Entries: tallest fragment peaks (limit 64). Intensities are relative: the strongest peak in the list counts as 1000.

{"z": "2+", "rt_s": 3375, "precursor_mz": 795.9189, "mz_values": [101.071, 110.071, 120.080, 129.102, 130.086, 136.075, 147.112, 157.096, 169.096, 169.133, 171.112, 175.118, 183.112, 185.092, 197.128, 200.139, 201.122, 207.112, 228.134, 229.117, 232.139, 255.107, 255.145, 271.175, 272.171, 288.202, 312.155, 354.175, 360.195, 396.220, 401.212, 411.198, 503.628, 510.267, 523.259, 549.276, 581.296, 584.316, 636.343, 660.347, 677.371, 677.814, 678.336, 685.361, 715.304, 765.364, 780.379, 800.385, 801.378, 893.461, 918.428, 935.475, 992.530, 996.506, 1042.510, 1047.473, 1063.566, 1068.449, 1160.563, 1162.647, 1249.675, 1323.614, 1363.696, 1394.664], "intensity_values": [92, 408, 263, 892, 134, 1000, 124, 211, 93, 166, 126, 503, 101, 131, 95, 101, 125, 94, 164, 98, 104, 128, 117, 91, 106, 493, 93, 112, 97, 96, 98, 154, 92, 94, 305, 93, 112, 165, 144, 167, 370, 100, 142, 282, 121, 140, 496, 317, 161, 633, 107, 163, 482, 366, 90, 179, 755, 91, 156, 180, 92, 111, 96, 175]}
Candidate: GVAGGSVAVLCPYNRK (near certain, 99%)
Modified residues: none
Chemical formula: C69H115N21O20S
Calculated monoisotopic mass: 1589.8348 Da
Precursor mass error: -7.3 ppm
Share of listed intensity explained: 45%
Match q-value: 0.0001
From protein: Polymeric immunoglobulin receptor (PIGR, P01833)
Protein positions: 361-376
Organism: Homo sapiens
Residues whose order the peaks leave open: G1-V2, S6-V7, P12-R15
Annotated peaks: 129.10 [a2]; 130.09 [y1-NH3]; 136.08 [Imm-Y]; 147.11 [y1]; 157.10 [b2]; 171.11 [internal-VA]; 200.14 [a3]; 228.13 [b3]; 411.20 [b6-H2O]; 510.27 [b7-H2O]; 581.30 [b8-H2O]; 660.35 [y5-NH3]; 677.37 [y5]; 780.38 [y6]; 893.46 [y7]; 992.53 [y8]; 1063.57 [y9]; 1249.68 [y11]

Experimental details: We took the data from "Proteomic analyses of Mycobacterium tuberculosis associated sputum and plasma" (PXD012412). Species listed for the study: Mycobacterium tuberculosis and Homo sapiens. Proteomic survey of sputum and blood plasma from people with active tuberculosis, latent tuberculosis and healthy individuals, aiming to find biomarkers that distinguish infection outcomes. Conditions of this sample: extract: FASP tryptic digest. Digestion protease: trypsin. Acquired on Q Exactive with HCD.